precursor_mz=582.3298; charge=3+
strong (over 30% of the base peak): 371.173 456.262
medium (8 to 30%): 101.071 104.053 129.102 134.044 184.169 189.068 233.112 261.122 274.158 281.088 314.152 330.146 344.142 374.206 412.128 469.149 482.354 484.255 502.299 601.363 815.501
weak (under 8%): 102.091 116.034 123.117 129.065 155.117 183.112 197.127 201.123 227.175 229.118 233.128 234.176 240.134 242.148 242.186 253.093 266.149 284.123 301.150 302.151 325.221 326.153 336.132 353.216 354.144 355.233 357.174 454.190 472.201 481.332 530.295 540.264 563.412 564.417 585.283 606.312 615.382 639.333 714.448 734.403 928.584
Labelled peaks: 134.04 is y1, 233.11 is y2, 606.31 is y5, 734.40 is y6, 129.07 is b2, 242.15 is b3, 357.17 is b4, 472.20 is b5, 585.28 is b6, 116.03 is y1-H2O, 454.19 is b5-H2O, 101.07 is a2
ID: GALDDILTVLKPYLVD - 90%
Mods: none | Chemical formula: C81H133N17O25 | Calculated monoisotopic mass: 1743.9659 Da | Mass error: +1.0 ppm | Cleavages seen: 9 of 15 | Protein: HPr family phosphocarrier protein (GXM18_20570, A0ABX6JC16) | Location: 63-78 | Measured neutral mass: 1743.968 Da | Order not shown by the fragments: G1-A2, L7-L10, P12-L14

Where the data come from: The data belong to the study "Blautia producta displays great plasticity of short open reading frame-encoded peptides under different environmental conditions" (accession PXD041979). Source species: Blautia producta ATCC 27340 = DSM 2950. Experimental condition: strain: DSM 2950; genome: CP039126; material: cells; time: exponential phase; medium: YCFA; extract: low-molecular-weight fraction, basic depletion (ACN/TEAB). The proteins had been digested by trypsin. Fragmentation mode: HCD.